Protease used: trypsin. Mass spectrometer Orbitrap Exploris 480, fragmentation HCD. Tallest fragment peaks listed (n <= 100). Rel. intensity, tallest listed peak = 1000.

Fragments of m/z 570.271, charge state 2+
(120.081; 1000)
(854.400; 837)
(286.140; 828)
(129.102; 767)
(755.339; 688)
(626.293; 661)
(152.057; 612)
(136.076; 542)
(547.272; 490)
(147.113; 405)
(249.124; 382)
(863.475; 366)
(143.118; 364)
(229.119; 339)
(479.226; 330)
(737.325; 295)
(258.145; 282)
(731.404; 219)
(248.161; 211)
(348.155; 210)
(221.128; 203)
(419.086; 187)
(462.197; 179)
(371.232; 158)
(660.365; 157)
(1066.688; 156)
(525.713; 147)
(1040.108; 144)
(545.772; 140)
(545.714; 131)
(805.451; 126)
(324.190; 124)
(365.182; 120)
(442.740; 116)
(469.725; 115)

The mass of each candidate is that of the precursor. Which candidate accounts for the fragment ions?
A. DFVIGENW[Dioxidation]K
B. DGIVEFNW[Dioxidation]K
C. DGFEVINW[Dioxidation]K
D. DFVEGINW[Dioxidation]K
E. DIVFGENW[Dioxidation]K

Answer: B (DGIVEFNW[Dioxidation]K). Matched b and y ion counts: 3 for A, 7 for B, 3 for C, 3 for D and 4 for E.

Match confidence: 0.90
Identified fragments:
120.08,F immonium
854.40,y6
286.14,b3
129.10,y1-H2O
755.34,y5
626.29,y4
147.11,y1
229.12,VE internal
479.23,y3
737.33,y5-H2O
258.15,a3
348.16,y2-NH3
462.20,y3-NH3
365.18,y2